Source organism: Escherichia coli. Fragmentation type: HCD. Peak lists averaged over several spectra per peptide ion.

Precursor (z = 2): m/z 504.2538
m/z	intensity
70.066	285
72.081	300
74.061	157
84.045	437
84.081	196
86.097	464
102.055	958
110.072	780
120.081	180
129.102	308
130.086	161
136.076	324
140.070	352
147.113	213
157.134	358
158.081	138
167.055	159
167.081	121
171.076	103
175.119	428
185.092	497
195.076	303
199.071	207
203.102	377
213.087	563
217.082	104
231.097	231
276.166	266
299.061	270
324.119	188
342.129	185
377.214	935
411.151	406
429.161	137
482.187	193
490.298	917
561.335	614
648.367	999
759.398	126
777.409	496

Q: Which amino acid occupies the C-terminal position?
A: That is arginine (R).

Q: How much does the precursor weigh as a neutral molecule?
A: The m/z less the proton mass (1.00728), all multiplied by 2, is 1006.493 Da.

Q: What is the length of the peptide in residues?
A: Its length is 9 residues.

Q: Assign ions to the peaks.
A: {"74.061": "immonium T", "84.045": "immonium E-H2O", "86.097": "immonium L/I", "102.055": "a1", "175.119": "y1", "199.071": "ES-H2O internal", "203.102": "a2", "213.087": "b2-H2O", "217.082": "ES internal", "231.097": "b2", "276.166": "y2", "342.129": "b3-H2O", "377.214": "y3", "429.161": "b4-H2O", "490.298": "y4", "561.335": "y5", "648.367": "y6", "759.398": "y7-H2O", "777.409": "y7"}

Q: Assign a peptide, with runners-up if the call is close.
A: ETESALTTR, 0.99

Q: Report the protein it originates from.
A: Multifunctional CCA protein (cca, P06961), residues 180 to 188.